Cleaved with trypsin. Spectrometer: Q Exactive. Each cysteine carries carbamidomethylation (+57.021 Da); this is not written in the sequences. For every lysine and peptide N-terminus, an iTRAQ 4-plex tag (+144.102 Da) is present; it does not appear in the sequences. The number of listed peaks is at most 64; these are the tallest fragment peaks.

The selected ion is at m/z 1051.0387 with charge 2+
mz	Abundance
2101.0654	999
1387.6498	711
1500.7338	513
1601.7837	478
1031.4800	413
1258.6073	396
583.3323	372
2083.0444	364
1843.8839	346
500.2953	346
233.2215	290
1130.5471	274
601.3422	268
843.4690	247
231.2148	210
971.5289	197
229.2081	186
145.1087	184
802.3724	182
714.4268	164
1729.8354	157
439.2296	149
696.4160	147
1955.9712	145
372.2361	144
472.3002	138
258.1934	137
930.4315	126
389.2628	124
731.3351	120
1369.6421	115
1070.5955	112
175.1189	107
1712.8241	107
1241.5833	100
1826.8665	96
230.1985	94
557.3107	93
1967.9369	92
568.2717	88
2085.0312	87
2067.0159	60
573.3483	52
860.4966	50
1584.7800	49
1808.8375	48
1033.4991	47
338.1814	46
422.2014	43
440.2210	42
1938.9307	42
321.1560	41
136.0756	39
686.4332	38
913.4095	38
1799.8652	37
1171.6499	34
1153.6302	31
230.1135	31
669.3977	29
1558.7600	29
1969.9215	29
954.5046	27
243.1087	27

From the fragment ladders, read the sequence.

Precursor m/z = 1051.0387, charge = 2+, neutral mass = 2100.063 Da.

y fragments, read from the C-terminus, starting with one water and one proton (19.018):
y1 175.1189: +156.1011 = R
y2 338.1814: +163.0625 = Y
y3 439.2296: +101.0482 = T
y4 568.2717: +129.0421 = E
y5 731.3351: +163.0634 = Y
y6 802.3724: +71.0373 = A
y7 930.4315: +128.0591 = Q
y8 1031.4800: +101.0485 = T
y9 1130.5471: +99.0671 = V
y10 1258.6073: +128.0602 = Q
y11 1387.6498: +129.0425 = E
y12 1500.7338: +113.0840 = L/I
y13 1601.7837: +101.0499 = T
y14 1729.8354: +128.0517 = Q
y15 1843.8839: +114.0485 = N
End of the y ladder to MH+: 257.19 = L/I with the terminal +144.10

The b ladder begins at 1.007 (a proton) and is read from the N-terminus:
b1 258.1934: +257.1861 = L/I with the terminal +144.10
b2 372.2361: +114.0427 = N
b3 500.2953: +128.0592 = Q
b4 601.3422: +101.0469 = T
b5 714.4268: +113.0846 = L/I
b6 843.4690: +129.0422 = E
b7 971.5289: +128.0599 = Q
b8 1070.5955: +99.0666 = V
b9 1171.6499: +101.0544 = T

The assignment is LNQTIEQVTQAYETYR, and calculation gives its mass as 2100.061 Da. The masses do not tell L from I, so that choice is not read from the ladders.

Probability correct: 0.99
Peaks accounted for: 136.0756 is imm. Y; 145.1087 is tag ion; 175.1189 is y1; 230.1135 is int QT; 230.1985 is a1; 243.1087 is int NQ; 258.1934 is b1; 321.1560 is y2-17; 338.1814 is y2; 372.2361 is b2; 422.2014 is y3-17; 439.2296 is y3; 472.3002 is a3; 500.2953 is b3; 568.2717 is y4; 573.3483 is a4; 583.3323 is b4-18; 601.3422 is b4; 686.4332 is a5; 696.4160 is b5-18; 714.4268 is b5; 731.3351 is y5; 802.3724 is y6; 843.4690 is b6; 913.4095 is y7-17; 930.4315 is y7; 954.5046 is b7-17; 971.5289 is b7; 1031.4800 is y8; 1070.5955 is b8; 1130.5471 is y9; 1153.6302 is b9-18; 1171.6499 is b9; 1241.5833 is y10-17; 1258.6073 is y10; 1369.6421 is y11-18; 1387.6498 is y11; 1500.7338 is y12; 1601.7837 is y13; 1712.8241 is y14-17; 1729.8354 is y14; 1826.8665 is y15-17; 1843.8839 is y15; 2101.0654 is parent